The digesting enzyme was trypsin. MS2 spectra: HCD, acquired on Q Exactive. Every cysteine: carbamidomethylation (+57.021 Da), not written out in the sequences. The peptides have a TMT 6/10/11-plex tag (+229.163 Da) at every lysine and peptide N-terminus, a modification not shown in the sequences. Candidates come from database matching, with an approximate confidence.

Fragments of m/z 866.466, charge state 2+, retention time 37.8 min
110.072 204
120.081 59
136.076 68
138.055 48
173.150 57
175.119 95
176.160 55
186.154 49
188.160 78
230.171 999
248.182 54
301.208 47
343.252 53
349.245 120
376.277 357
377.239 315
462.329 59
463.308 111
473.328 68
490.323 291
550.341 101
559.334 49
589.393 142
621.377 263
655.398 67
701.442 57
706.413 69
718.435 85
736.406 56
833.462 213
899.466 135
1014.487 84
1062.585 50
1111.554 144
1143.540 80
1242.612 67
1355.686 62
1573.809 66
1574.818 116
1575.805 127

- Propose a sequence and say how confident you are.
  FLVEDYDASSK
Confidence: confident

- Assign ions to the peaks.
  376.277 → y1
463.308 → y2
550.341 → y3
621.377 → y4
736.406 → y5
899.466 → y6
1014.487 → y7
1143.540 → y8
1242.612 → y9
1355.686 → y10
377.239 → b1
490.323 → b2
589.393 → b3
718.435 → b4
833.462 → b5
1111.554 → b7
349.245 → a1
462.329 → a2
120.081 → immonium F
136.076 → immonium Y
230.171 → intact tag

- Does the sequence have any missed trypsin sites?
  Missed sites: 0.

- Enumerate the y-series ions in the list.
  y1, y2, y3, y4, y5, y6, y7, y8, y9 and y10.

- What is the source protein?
  1-phosphatidylinositol 4,5-bisphosphate phosphodiesterase delta-1 (PLCD1, P51178), residues 702 to 712.

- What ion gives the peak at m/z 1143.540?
  m/z 1143.540 is labelled y8, which refers to the last 8 residues (EDYDASSK), charge 1+.